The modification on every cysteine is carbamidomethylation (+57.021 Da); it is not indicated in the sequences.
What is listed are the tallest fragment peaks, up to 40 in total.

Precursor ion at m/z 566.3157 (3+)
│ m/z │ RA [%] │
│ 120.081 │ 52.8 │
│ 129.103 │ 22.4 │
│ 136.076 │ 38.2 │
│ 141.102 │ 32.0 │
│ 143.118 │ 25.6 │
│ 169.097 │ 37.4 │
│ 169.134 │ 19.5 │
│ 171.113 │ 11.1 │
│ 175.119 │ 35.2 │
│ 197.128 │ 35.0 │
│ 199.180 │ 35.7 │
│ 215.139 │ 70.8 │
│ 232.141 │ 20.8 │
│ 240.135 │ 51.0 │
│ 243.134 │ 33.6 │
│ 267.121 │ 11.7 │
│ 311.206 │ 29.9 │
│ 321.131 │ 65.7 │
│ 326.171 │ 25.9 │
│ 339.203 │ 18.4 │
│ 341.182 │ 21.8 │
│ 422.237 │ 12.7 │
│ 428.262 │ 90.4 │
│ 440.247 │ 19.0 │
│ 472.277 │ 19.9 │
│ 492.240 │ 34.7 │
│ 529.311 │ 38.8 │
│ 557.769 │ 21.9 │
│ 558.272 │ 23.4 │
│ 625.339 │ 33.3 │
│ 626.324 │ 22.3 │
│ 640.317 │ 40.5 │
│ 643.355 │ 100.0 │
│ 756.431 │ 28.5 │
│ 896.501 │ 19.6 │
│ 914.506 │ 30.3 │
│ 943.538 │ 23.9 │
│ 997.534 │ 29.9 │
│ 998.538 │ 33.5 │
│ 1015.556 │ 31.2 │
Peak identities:
y1 +R 175.119
y2 +G 232.141
y4 +PV 428.262
y5 +T 529.311
y6 +N 643.355
y7 +L 756.431
y9 +GT 914.506
y10 +T 1015.556
b2 +EL 243.134
y6-18 625.339
y6-17 626.324
y9-18 896.501
y10-18 997.534
b3-18 326.171
a2 215.139
int(PA-28) 141.102
int(AV-28) 143.118
int(PA) 169.097
int(PV-28) 169.134
int(AV) 171.113
int(PV) 197.128
int(PAA) 240.135
int(PAAV) 339.203
int(TPAA) 341.182
int(PAAVT) 440.247
y10-18+i 998.538
Best hit: ELTPAAVTGTLNTPVGR (prob. 99%)
Elemental formula: C73H125N21O25
Theoretical neutral mass: 1695.9155 Da
Error: +5.7 ppm
Share of listed intensity explained: 68%
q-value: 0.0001
Measured neutral mass: 1695.925 Da

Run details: The digesting enzyme was trypsin. Fragmentation by HCD; spectra measured on Q Exactive HF.